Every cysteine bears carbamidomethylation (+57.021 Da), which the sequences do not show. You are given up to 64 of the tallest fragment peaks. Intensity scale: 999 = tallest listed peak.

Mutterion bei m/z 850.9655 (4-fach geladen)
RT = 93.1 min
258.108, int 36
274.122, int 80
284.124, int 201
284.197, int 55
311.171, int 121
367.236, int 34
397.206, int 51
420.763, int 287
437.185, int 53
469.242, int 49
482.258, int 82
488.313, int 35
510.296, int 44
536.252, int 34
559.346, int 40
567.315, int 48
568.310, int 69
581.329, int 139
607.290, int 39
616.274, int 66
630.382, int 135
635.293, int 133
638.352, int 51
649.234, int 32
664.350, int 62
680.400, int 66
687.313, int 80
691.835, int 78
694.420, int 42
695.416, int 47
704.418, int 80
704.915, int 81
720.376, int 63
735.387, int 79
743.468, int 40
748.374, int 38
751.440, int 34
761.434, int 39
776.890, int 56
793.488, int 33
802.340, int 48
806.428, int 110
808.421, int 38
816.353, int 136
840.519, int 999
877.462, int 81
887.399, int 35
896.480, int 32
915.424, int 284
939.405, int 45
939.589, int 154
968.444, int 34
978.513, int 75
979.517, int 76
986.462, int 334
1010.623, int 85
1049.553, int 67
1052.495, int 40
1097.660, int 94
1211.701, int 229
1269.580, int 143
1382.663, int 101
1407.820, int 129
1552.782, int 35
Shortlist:
* ALAECAAEVAPDALIGIITNPVNSAVPIAAEVLK - 99%
Modified residues: only the fixed ones
Elemental formula: C151H254N38O48S
Precursor error: +0.2 ppm
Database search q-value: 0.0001
Observed mass: 3399.833 Da
Residues the ladder does not order: A1-A6, P11-A13, I15-G16, I17-T19, P21-V22, E31-K34
Fragment assignments:
488.313,y4
559.346,y5
630.382,y6
743.468,y7
840.519,y8
420.763,y8 2+
939.589,y9
1010.623,y10
1097.660,y11
1211.701,y12
1407.820,y14
704.418,y14 2+
761.434,y15 2+
616.274,b6
687.313,b7
816.353,b8
915.424,b9
986.462,b10
1269.580,b13
1382.663,b14
1552.782,b16
695.416,y14-H2O 2+
968.444,b10-H2O
284.124,int APD
284.197,int LIG
311.171,int NPV
397.206,int EVAP
469.242,int PVNSA
482.258,int PIAAE
510.296,int PDALI
567.315,int PDALIG
568.310,int PVNSAV
581.329,int PIAAEV
704.915,y14 2+ 13C

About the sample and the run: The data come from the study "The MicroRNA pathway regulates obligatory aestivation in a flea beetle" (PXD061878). The biological material was derived from Psylliodes chrysocephalus. Conditions of this sample: material: whole body, adult females (pool of 4). Digested with trypsin. Setup: Q Exactive, HCD.